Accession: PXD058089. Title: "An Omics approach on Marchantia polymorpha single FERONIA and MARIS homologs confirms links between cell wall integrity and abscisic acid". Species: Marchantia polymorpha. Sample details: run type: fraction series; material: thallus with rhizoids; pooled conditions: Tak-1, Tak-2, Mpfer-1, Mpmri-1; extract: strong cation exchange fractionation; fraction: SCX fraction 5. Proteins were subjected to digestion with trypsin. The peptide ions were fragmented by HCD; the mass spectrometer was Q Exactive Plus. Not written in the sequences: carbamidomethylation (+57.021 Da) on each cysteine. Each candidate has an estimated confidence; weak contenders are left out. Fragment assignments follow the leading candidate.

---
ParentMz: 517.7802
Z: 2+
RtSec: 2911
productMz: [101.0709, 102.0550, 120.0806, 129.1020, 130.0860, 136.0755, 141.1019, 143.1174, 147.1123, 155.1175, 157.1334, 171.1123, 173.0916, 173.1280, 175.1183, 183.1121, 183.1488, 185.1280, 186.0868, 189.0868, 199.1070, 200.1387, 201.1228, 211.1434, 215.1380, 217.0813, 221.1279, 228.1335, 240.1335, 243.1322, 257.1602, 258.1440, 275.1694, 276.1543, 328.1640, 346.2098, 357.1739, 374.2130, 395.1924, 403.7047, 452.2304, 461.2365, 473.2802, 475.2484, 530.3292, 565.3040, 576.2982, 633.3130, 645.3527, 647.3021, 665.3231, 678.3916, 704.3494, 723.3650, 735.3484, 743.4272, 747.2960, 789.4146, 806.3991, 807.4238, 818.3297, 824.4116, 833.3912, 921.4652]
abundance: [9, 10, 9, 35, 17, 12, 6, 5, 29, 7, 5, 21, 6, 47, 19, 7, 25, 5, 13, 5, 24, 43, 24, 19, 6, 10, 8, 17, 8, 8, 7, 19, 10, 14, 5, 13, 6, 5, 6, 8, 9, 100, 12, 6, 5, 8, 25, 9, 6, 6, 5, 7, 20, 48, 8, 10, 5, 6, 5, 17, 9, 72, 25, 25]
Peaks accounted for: 101.07 = Imm-Q; 102.06 = Imm-E; 120.08 = Imm-F; 129.10 = y1-H2O; 130.09 = y1-NH3; 147.11 = y1; 171.11 = internal PT-CO; 183.15 = a2; 199.11 = internal PT; 211.14 = b2; 257.16 = y2-H2O; 258.14 = y2-NH3; 275.17 = y2; 346.21 = y3; 403.70 = y7-H2O^2+; 452.23 = y8-H2O^2+; 461.24 = y8^2+; 475.25 = y4; 576.30 = y5; 647.30 = internal PTFTEA; 723.37 = y6; 806.40 = y7-H2O; 824.41 = y7; 921.47 = y8
Interpretation: LPTFTEAQK (confidence 99%)
Monoisotopic mass: 1033.5444 Da
Intensity explained: 55%
Cleavages seen: 8 of 8
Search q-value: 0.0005
Stretches of unproven order: none